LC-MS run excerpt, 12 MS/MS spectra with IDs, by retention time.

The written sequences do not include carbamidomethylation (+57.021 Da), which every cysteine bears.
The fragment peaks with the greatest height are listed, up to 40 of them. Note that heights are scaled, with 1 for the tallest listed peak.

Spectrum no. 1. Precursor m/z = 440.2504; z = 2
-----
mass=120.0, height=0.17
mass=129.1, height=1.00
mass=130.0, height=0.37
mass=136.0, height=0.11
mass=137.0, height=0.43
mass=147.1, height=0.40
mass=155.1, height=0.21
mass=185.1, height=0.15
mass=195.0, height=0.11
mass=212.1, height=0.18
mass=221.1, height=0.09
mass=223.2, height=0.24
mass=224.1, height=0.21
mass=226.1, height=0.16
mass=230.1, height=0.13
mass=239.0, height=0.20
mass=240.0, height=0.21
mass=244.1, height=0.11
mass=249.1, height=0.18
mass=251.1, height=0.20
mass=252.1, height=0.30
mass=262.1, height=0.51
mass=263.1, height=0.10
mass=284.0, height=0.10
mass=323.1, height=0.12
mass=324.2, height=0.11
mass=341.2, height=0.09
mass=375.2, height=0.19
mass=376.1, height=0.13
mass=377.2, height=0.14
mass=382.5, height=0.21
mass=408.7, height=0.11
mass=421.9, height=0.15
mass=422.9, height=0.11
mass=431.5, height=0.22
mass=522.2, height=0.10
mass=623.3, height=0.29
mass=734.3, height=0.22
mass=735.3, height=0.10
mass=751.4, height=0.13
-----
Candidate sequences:
1) KQTFIDK (prob. 0.99)
Backbone bonds with an ion: 6 of 6
Species: Saccharomyces cerevisiae
Observed mass: 878.486 Da
Annotation: y1-H2O+ (129.1), y2+ (262.1), y1+ (147.1), y5+ (623.3), precursor-H2O++ (431.5), y6-NH3+ (734.3), b2-NH3+ (240.0), b2-H2O+ (239.0), y3+ (375.2), imm(F) (120.0), y6+ (751.4), y4+ (522.2), y6-NH3+ M+1 (735.3), b3-NH3+ (341.2)

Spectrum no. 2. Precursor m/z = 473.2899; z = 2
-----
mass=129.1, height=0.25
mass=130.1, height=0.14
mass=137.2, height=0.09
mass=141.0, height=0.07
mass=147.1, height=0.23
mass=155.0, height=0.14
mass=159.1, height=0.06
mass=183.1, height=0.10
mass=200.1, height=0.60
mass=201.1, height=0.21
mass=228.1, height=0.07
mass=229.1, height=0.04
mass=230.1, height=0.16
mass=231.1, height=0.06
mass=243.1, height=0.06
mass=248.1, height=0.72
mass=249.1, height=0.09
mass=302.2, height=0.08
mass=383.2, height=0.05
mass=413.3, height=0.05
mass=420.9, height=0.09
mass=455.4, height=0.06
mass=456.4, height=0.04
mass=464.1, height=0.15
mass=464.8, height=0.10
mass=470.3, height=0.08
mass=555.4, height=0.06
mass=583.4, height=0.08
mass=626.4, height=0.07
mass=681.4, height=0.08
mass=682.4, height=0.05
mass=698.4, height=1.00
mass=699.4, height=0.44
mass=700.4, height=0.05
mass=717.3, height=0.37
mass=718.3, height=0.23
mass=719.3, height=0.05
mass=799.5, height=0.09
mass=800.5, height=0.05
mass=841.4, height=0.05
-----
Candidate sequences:
1) RLLSIDTK (prob. 0.99)
Backbone bonds with an ion: 5 of 7
Species: Saccharomyces cerevisiae
Observed mass: 944.565 Da
Annotation: b6+ (698.4), y2+ (248.1), b6+ M+1 (699.4), a1+ or y1-H2O+ (129.1), y1+ (147.1), y2-H2O+ (230.1), precursor-H2O++ (464.1), b7+ (799.5), b6-NH3+ (681.4), b5+ (583.4), b4+ (470.3), a5+ (555.4), b7+ M+1 (800.5), b3+ (383.2), b6-NH3+ M+1 (682.4)

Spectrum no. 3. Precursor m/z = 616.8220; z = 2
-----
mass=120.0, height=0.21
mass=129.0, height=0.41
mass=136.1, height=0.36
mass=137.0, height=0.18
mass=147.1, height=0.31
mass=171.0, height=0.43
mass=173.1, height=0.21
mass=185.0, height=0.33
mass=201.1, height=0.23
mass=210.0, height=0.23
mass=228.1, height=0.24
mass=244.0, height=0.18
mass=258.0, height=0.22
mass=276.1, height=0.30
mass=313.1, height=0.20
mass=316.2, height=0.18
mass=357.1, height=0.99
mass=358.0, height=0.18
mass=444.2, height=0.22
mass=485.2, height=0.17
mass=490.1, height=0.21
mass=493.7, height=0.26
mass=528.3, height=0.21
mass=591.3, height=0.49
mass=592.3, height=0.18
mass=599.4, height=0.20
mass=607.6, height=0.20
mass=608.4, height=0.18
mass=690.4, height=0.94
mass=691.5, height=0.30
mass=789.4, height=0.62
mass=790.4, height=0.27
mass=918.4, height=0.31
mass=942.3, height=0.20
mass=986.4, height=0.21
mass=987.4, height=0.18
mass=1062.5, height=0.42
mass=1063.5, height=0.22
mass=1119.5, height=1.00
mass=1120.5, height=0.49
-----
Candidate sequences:
1) IGGSEVVTDVEK (prob. 0.99)
Backbone bonds with an ion: 10 of 11
Species: Saccharomyces cerevisiae
Observed mass: 1231.629 Da
Annotation: y11+ (1119.5), y3-H2O+ (357.1), y6+ (690.4), y7+ (789.4), y5+ (591.3), y11+ M+1 (1120.5), b2+ (171.0), y10+ (1062.5), y1-H2O+ (129.0), y1+ (147.1), y8+ (918.4), y6+ M+1 (691.5), y2+ (276.1), y7+ M+1 (790.4), b3+ (228.1), b3-H2O+ (210.0), y10+ M+1 (1063.5), y2-H2O+ (258.0), b5+ (444.2), y4+ (490.1), precursor-H2O++ (607.6), y3-H2O+ M+1 (358.0), y5+ M+1 (592.3)

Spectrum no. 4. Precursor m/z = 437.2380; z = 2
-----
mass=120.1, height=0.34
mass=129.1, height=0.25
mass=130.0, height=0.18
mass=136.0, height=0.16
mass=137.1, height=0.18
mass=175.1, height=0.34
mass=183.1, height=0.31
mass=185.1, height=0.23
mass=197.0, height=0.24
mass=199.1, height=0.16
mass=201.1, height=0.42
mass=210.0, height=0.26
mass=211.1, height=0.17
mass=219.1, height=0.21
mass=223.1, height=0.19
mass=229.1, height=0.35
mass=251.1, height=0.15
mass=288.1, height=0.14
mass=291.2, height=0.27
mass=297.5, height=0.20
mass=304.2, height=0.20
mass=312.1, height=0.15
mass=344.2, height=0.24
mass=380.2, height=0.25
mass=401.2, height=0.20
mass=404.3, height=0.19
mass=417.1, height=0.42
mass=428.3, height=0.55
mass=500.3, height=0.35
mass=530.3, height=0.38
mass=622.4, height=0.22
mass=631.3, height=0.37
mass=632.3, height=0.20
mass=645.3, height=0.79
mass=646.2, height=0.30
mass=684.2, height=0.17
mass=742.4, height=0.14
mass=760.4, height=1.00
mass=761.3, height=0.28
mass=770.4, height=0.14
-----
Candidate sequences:
1) LDDLLER (prob. 0.95)
Backbone bonds with an ion: 6 of 6
Species: Saccharomyces cerevisiae
Observed mass: 872.461 Da
Annotation: y6+ (760.4), y5+ (645.3), precursor-H2O++ (428.3), y3+ (417.1), a2+ (201.1), y4+ (530.3), b2+ (229.1), y1+ (175.1), y5+ M+1 (646.2), y6+ M+1 (761.3), b3+ (344.2), y2+ (304.2)

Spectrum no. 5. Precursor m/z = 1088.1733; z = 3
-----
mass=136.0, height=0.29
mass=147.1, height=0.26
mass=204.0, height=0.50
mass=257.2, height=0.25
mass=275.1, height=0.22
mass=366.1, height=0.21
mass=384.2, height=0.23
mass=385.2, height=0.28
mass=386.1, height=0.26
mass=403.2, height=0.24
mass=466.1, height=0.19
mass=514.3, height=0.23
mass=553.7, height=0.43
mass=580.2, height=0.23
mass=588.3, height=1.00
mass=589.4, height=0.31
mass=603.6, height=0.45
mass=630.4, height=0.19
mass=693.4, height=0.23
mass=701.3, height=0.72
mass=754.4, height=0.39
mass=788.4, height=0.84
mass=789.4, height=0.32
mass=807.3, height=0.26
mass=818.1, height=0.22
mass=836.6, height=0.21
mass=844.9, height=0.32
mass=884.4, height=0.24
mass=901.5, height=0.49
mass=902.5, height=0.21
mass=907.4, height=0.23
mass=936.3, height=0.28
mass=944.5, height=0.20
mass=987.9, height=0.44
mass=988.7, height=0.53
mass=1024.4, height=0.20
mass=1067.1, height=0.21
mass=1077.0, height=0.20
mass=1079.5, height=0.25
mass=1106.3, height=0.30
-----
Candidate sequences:
1) VNNDHINESTVSSQYLSDDNELSLGQQQK (prob. 0.99)
Backbone bonds with an ion: 13 of 28
Observed mass: 3261.498 Da
Annotation: y5+ (588.3), y7+ (788.4), y6+ (701.3), y8+ (901.5), b14-H2O++ (754.4), b15++ (844.9), y7+ M+1 (789.4), y5+ M+1 (589.4), imm(Y) (136.0), y3-H2O+ (385.2), b8+ (936.3), b7+ (807.3), y1+ (147.1), y3+ (403.2), y8-NH3+ (884.4), b6+ (693.4), b5+ (580.2), y2+ (275.1), y8+ M+1 (902.5), y11++ (630.4)

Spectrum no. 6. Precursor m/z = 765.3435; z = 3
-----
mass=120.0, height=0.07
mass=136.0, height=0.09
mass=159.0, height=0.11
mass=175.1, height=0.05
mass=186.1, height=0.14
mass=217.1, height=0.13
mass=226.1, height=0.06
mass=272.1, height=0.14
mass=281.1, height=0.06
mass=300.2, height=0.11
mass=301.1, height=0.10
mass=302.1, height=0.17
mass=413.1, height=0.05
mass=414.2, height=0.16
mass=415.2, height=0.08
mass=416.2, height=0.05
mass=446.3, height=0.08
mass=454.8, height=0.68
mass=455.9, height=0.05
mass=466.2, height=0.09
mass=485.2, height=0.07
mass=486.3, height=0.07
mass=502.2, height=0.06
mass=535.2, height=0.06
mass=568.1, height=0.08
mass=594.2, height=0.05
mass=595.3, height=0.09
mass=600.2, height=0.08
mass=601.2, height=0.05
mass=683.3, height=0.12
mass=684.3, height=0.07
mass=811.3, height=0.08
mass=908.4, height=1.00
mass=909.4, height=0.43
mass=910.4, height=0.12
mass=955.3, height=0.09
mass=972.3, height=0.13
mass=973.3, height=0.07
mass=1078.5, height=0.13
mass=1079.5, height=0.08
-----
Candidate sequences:
1) YGGYNTAMNPFGIPQDEYTR (prob. 0.90)
Backbone bonds with an ion: 8 of 19
Species: Saccharomyces cerevisiae
Observed mass: 2293.009 Da
Annotation: y7+ (908.4), y7++ (454.8), y7+ M+1 (909.4), b9+ (972.3), y9+ (1078.5), y5+ (683.3), b9-NH3+ (955.3), imm(Y) (136.0), y4+ (568.1), y6+ (811.3), y9+ M+1 (1079.5), imm(F) (120.0), b9+ M+1 (973.3), b10++ (535.2), a4+ (413.1), y1+ (175.1)

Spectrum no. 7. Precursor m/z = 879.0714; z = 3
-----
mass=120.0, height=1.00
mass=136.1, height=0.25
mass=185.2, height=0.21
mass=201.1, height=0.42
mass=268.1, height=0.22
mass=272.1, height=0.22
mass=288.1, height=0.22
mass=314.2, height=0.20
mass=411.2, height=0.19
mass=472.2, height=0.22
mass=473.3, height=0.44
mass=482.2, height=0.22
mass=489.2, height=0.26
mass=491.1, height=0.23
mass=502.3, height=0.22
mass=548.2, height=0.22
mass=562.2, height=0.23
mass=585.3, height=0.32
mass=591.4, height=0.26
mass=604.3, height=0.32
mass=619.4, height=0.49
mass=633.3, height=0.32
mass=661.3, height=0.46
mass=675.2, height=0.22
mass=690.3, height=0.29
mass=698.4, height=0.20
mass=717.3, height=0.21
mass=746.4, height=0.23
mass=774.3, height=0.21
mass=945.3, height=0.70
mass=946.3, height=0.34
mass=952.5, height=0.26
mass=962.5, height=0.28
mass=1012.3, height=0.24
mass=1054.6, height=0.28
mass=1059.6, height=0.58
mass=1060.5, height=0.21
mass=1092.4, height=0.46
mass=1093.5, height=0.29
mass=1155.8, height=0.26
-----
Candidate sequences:
1) RTDEGGEAEFIFGTYNMIDAAAEK (prob. 0.90)
Backbone bonds with an ion: 6 of 23
Species: Saccharomyces cerevisiae
Observed mass: 2634.192 Da
Annotation: imm(F) (120.0), b9+ (945.3), b10+ (1092.4), b9++ (473.3), b9+ M+1 (946.3), y6+ (604.3), y12-H2O++ (633.3), b10+ M+1 (1093.5), y9+ (962.5), y5+ (489.2), imm(Y) (136.1), y9++ (482.2), y5-NH3+ (472.2), b4+ (502.3), y7+ or a7+ (717.3)

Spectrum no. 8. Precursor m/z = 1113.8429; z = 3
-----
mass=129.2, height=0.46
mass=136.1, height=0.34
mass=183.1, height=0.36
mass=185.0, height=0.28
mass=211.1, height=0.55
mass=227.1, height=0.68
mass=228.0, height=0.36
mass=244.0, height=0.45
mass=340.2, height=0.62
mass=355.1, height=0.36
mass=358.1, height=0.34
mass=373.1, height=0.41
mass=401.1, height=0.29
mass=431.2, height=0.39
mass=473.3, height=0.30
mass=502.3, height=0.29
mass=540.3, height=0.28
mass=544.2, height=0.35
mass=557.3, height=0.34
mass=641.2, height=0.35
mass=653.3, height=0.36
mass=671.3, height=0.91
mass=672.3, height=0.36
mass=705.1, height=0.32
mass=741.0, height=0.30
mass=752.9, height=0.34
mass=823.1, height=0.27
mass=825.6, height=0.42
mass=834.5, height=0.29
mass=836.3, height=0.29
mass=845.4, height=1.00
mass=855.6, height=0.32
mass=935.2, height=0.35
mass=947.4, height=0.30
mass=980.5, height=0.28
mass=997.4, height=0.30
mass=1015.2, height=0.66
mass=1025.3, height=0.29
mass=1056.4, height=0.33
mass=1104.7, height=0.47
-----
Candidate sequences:
1) GWADKLPAGEDGNPLEPEMMSDEYYIAAAAK (prob. 0.90)
Backbone bonds with an ion: 8 of 30
Species: Saccharomyces cerevisiae
Observed mass: 3338.507 Da
Annotation: y15++ (845.4), b6+ (671.3), y18++ (1015.2), b2+ (244.0), y5+ (431.2), b6+ M+1 (672.3), y6+ (544.2), imm(Y) (136.1), b14++ (705.1), b10+ (1025.3), y15-H2O++ (836.3), b5-H2O+ (540.3)

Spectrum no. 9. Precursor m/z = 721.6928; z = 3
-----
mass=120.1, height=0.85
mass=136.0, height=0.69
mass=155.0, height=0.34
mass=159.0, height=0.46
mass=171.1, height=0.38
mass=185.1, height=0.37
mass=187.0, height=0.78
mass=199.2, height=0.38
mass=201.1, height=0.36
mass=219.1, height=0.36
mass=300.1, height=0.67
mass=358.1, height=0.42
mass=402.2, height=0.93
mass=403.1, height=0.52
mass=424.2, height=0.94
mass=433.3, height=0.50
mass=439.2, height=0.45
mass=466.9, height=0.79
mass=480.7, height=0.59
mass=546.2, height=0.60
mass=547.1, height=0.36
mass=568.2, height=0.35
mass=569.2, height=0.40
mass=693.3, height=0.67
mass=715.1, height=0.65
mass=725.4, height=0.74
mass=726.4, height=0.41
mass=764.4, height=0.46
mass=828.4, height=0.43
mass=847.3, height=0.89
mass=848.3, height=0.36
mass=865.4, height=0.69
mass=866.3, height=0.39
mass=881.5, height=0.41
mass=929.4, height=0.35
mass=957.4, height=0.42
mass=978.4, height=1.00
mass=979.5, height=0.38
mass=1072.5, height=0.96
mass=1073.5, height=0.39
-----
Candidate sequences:
1) RTSSNFATLIDEIFEYEK (prob. 0.99)
Backbone bonds with an ion: 9 of 17
Species: Saccharomyces cerevisiae
Observed mass: 2162.057 Da
Annotation: b9+ (978.4), y8+ (1072.5), imm(F) (120.1), b8+ (865.4), imm(Y) (136.0), b6+ (693.3), b5+ or b10++ (546.2), b8++ (433.3), b7+ (764.4), y3+ (439.2), y6+ (828.4), y7+ (957.4), b8+ M+1 (866.3), y8+ M+1 (1073.5), b9+ M+1 (979.5), y4+ (568.2)

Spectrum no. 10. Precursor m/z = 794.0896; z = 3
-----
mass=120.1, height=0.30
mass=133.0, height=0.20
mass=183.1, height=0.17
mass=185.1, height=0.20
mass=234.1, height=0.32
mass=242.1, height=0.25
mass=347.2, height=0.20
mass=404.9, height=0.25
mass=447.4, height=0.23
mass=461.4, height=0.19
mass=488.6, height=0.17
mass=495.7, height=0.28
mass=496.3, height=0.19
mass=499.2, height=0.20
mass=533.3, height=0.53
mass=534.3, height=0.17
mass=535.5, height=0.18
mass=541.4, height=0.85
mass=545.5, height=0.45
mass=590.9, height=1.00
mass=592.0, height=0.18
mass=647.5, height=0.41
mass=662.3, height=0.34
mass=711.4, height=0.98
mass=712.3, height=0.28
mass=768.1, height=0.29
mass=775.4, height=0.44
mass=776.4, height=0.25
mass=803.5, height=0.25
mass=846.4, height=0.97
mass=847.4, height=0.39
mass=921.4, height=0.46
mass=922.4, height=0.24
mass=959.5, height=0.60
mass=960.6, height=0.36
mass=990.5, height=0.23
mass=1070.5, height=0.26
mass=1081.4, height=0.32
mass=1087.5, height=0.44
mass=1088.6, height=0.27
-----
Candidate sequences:
1) DGGRIPDPLCVIQIALEGEISK (prob. 0.99)
Backbone bonds with an ion: 13 of 21
Species: Saccharomyces cerevisiae
Observed mass: 2379.247 Da
Annotation: b11++ (590.9), b13++ or b7+ (711.4), y8+ (846.4), b10++ (541.4), y9+ (959.5), y5+ (533.3), b9+ (921.4), y10+ (1087.5), y7+ (775.4), b12++ (647.5), y8+ M+1 (847.4), y9+ M+1 (960.6), y6+ (662.3), b10+ (1081.4), y2+ (234.1), b14++ (768.1), y10+ M+1 (1088.6), y10-NH3+ (1070.5), y7+ M+1 (776.4), b8++ (404.9), b15++ (803.5), b9+ M+1 (922.4), y3+ (347.2), b5+ (499.2), b9++ (461.4), y5+ M+1 (534.3)

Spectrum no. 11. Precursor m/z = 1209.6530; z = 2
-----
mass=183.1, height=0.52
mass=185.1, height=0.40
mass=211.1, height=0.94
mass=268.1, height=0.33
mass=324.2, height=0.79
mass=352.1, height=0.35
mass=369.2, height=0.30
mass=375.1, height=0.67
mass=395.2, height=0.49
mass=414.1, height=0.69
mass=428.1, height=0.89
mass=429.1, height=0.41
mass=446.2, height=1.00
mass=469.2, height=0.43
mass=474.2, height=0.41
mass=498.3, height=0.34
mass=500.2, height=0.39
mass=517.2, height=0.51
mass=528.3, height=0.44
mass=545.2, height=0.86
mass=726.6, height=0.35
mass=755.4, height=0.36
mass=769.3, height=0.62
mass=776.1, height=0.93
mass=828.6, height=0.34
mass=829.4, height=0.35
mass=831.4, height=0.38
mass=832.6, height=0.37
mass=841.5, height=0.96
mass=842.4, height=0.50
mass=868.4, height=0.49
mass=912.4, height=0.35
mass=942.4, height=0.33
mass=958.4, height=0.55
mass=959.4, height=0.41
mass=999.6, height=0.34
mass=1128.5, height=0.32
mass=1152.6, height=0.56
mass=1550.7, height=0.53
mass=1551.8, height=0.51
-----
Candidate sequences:
1) AAGMDVPIIPGIMPITTYAAFLR (prob. 0.90)
Backbone bonds with an ion: 7 of 22
Species: Saccharomyces cerevisiae
Observed mass: 2417.291 Da
Annotation: b5+ (446.2), y7+ (841.5), y14++ (776.1), b5-H2O+ (428.1), b6+ (545.2), y10+ (1152.6), y14+ (1550.7), a6+ (517.2), y14+ M+1 (1551.8), y7+ M+1 (842.4), b9+ (868.4), b8+ (755.4), y8+ (942.4)

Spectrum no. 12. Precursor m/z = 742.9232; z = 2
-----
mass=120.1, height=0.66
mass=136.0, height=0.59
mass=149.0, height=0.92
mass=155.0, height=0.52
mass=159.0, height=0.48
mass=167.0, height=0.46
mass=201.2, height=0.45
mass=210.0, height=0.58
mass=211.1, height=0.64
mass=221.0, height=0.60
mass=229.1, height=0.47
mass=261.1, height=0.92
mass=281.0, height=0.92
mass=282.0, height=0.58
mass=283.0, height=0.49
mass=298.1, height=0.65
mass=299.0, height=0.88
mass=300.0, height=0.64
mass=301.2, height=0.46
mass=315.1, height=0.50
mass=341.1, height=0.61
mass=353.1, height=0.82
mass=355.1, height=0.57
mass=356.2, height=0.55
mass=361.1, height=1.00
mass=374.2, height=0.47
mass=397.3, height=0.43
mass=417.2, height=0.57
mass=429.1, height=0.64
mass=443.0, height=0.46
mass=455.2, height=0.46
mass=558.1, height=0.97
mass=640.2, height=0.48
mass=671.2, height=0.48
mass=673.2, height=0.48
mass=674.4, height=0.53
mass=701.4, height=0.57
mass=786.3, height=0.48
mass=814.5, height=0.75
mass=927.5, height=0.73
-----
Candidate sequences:
1) (pyro)-QSVMELINLIITK (prob. 0.98)
Backbone bonds with an ion: 6 of 12
Species: Saccharomyces cerevisiae
Observed mass: 1483.832 Da
Annotation: y3+ (361.1), b5+ (558.1), y7+ (814.5), y8+ (927.5), b3+ (298.1), b4+ (429.1), y6+ (701.4), b6+ (671.2)

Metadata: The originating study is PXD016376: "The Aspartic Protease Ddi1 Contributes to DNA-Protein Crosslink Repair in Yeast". The sample derives from Saccharomyces cerevisiae. The sample: material: chromatin fraction. Enzyme: trypsin. Instrument used: Orbitrap Fusion. Fragmentation used: HCD. Fragment m/z values are accurate only to about 0.5.